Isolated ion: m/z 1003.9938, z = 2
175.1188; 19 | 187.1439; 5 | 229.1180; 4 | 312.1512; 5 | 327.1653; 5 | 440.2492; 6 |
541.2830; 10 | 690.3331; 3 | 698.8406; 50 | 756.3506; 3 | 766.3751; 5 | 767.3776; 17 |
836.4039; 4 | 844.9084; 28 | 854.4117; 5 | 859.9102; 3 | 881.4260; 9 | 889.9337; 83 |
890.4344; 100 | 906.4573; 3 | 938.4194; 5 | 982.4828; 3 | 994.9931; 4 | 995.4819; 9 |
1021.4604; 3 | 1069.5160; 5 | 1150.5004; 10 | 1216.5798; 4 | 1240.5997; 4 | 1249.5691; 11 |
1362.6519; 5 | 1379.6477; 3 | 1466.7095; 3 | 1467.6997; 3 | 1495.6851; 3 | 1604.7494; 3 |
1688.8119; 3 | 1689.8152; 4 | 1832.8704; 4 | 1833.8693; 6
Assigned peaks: y14++ iso1 890.4344 | y14++ 889.9337 | y10++ 698.8406 | y1+ 175.1188 | y6+ 767.3776 | y4+ 541.2830 | y14-NH3++ 881.4260 | prec-NH3++ 995.4819 | b15+ iso1 1833.8693 | y8-NH3+ 1069.5160 | y13++ 854.4117 | b15+ 1832.8704 | b10+ 1240.5997 | y13-H2O+ 1689.8152 | y9-NH3+ 1216.5798 | b2+ 229.1180 | y7-NH3+ 906.4573 | y10-NH3+ 1379.6477 | y10-NH3++ 690.3331 | y11++ 756.3506
Leading candidate: LDAPVDYFYRPETQHR - good, 90%
Molecular formula: C91H131N25O27
Monoisotopic mass: 2005.9646 Da
Error: +4.2 ppm
Share of listed intensity explained: 75%
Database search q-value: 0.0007
From protein: General transcription factor 3C polypeptide 5 (GTF3C5, Q9Y5Q8)
Residues: 176-191
Neutral mass: 2005.973 Da
Order not shown by the fragments: L1-D2, P4-V5, Y7-R10, P11-E12, T13-H15

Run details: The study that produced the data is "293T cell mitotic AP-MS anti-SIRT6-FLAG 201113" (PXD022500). Taxon: Homo sapiens. Sample conditions: strain: HEK293T; material: cells; treatment: paclitaxel (mitotic arrest); time: mitosis; medium: DMEM with 10% fetal bovine serum; extract: anti-FLAG immunoprecipitation, in-gel digest. Digest: trypsin. The peptide ions were fragmented by HCD; the mass spectrometer was Q Exactive HF.